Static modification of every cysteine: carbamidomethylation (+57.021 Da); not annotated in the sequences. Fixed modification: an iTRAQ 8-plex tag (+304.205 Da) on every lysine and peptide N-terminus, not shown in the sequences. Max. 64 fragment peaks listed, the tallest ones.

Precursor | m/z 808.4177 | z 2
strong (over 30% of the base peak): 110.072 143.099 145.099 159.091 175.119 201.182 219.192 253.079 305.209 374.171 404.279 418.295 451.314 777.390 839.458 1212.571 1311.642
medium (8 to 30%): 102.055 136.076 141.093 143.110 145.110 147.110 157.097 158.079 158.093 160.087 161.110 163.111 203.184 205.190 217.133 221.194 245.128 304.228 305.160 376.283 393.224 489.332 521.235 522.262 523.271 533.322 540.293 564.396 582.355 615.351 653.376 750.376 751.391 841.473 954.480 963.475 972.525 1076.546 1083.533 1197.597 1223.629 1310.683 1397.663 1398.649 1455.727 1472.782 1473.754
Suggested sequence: VEEDWIFAFR
Confidence: very likely
Modifications: only the fixed ones; Monoisotopic mass: 1614.8349 Da; Matched intensity: 33%; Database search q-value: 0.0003; Taxon: Penaeus vannamei; Measured neutral mass: 1614.821 Da; Order taken from the database: A8-F9
Assigned peaks: 175.119 (y1); 839.458 (y6); 404.279 (b1); 1212.571 (y9); 777.390 (b4); 159.091 (W immonium); 540.293 (y4); 963.475 (b5); 305.160 (y2-NH3); 376.283 (a1); 1083.533 (y8); 954.480 (y7); 533.322 (b2); 393.224 (y3); 523.271 (y4-NH3); 653.376 (y5); 1076.546 (b6); 1223.629 (b7); 158.093 (y1-NH3); 102.055 (E immonium)

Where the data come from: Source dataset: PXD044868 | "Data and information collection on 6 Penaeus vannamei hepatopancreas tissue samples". Taxon: Penaeus vannamei. Conditions of this sample: material: hepatopancreas; treatment: white spot syndrome virus infection; time: 12 h post infection. The peptides result from digestion with trypsin. Spectra were acquired on Q Exactive HF.